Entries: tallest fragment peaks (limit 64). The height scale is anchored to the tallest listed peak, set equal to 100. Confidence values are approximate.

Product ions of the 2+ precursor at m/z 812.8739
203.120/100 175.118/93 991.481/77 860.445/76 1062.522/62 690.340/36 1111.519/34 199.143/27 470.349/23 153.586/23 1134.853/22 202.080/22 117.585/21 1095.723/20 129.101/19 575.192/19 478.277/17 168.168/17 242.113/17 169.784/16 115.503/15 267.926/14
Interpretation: MVSNMAMGITEAVDR
Chance of being right: 0.90
Matched intensity: 61%
Backbone bonds with an ion: 5 of 14
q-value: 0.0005
Protein match: Putative 2-oxoglutarate-Fe(II) oxygenase superfamily (NITMOv2_0492, A0A0K2G7K3)
Precursor neutral mass: 1623.733 Da
Order not fixed by the main ion series: M1-M5, G8-I9, T10-D14
Ions assigned: y1 at 175.118 | internal SN at 202.080 | a2 at 203.120 | y6 at 690.340 | y8 at 860.445 | y9 at 991.481 | y10 at 1062.522

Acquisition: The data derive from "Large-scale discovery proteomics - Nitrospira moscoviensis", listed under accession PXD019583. The specimen is from Nitrospira moscoviensis. Sample conditions: run type: fraction series; strain: M-1; genome: NZ_CP011801.1; material: cells; medium: NOB mineral salts medium with nitrite; setting: membrane bioreactor, steady state; extract: soluble protein fraction, high pH reversed-phase fractionated; fraction: high pH fraction 5. Protease for the digest: trypsin. Which instrument? Q Exactive.